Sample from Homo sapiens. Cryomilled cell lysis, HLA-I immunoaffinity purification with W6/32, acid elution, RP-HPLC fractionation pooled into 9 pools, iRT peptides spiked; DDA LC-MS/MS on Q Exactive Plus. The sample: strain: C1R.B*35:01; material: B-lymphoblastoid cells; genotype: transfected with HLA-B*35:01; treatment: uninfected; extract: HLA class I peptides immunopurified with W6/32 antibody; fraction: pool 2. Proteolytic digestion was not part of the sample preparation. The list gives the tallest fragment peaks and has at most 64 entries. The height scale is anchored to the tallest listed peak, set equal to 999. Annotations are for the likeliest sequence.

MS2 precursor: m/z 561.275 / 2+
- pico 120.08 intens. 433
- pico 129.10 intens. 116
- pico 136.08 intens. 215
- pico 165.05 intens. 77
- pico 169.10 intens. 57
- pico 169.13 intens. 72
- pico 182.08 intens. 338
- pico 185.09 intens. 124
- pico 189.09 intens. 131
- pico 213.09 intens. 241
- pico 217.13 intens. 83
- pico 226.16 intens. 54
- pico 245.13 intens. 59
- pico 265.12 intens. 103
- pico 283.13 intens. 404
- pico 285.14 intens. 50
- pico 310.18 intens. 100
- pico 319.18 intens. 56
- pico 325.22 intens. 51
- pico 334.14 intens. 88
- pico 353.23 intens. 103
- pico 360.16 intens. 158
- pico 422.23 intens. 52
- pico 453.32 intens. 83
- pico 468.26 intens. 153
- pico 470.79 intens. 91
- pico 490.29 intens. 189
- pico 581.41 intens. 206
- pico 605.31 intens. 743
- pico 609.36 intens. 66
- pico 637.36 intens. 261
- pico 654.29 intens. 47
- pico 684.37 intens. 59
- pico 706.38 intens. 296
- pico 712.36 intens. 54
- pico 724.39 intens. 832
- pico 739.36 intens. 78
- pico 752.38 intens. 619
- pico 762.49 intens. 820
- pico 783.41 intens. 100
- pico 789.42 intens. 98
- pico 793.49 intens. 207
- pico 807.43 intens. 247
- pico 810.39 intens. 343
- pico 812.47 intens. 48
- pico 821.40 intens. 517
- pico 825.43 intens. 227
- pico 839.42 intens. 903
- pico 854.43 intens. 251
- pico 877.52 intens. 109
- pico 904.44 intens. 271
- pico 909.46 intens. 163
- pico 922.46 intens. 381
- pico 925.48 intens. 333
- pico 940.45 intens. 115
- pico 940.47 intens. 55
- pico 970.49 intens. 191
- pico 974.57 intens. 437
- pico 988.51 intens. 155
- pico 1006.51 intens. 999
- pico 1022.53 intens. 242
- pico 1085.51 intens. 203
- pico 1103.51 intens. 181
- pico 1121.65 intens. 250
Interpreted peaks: 182.08 y1, 283.13 y2, 654.29 y5, 810.39 y6, 909.46 y7, 1006.51 y8, 213.09 b2, 468.26 b4, 605.31 b5, 752.38 b6, 839.42 b7, 940.47 b8, 265.12 y2-H2O, 988.51 y8-H2O, 821.40 b7-H2O, 922.46 b8-H2O, 185.09 a2, 724.39 a6, 189.09 internal ST, 285.14 internal HF, 353.23 internal PVR, 490.29 internal PVRH, 637.36 internal PVRHF, 136.08 Y immonium
Best candidate: DPVRHFSTY (secure, 99%)
Calculated monoisotopic mass: 1120.5302 Da; Share of listed intensity explained: 55%; Bond coverage: 8 of 8; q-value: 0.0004; Source protein: Homeobox protein Hox-C6 (HOXC6, P09630); Taxon: Homo sapiens; Measured neutral mass: 1120.535 Da; Order taken from the database: none
Probable second peptide in the scan: FPDPKVKKY/2 at m/z 561.32, with 245.13 b2, 310.18 y2, 360.16 b3, 684.37 b6, 762.49 y6, 812.47 b7, 974.57 y8